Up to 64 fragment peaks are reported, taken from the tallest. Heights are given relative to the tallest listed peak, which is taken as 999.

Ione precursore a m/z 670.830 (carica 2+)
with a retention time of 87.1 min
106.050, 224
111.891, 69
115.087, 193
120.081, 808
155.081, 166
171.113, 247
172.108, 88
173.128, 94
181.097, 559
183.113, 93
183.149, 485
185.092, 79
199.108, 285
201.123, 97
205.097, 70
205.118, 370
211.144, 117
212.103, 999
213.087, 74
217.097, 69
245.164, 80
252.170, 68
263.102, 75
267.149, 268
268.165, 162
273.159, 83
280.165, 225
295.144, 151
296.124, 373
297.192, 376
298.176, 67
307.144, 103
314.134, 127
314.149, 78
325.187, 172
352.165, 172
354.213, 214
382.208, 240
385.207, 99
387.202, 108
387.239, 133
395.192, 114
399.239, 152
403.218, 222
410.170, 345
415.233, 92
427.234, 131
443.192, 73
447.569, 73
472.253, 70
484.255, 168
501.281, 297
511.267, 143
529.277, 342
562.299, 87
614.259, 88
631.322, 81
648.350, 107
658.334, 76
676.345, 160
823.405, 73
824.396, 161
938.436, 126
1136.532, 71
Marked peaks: y1 at 106.050 | y2 at 205.118 | y4 at 403.218 | b3 at 212.103 | b4 at 325.187 | b5 at 382.208 | b6 at 529.277 | b7 at 676.345 | b8 at 823.405 | b9 at 938.436 | b11 at 1136.532 | y4-H2O at 385.207 | b6-H2O at 511.267 | b7-H2O at 658.334 | a4 at 297.192 | a5 at 354.213 | a6 at 501.281 | a7 at 648.350 | internal-GPL at 268.165 | internal-PTV-H2O at 280.165 | internal-DPT-H2O at 296.124 | internal-PTV at 298.176 | internal-DPT at 314.134 | internal-GFF at 352.165 | internal-FFD at 410.170 | internal-PLGF at 415.233 | internal-PLGFF at 562.299 | immonium F at 120.081
Leading candidate: GGPLGFFFDPTVS
Match probability: 0.99
Chemical formula: C65H89N13O18 | Calculated monoisotopic mass: 1339.6449 Da | Explained intensity: 57% | Backbone bonds with an ion: 9 of 12 | Specificity: one end was not made by the enzyme | Residues whose order the peaks leave open: G1-P3, P10-T11

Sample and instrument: The sample was sourced from Synechococcus elongatus PCC 7942 = FACHB-805. Isolated thylakoid membranes digested in-solution with trypsin (Rapigest, ammonium bicarbonate), C18 StageTip desalting; nanoLC-MS/MS on a Q Exactive in data-dependent top-10 mode; label-free quantification in Progenesis QI. The digestion used trypsin. Measured on Q Exactive.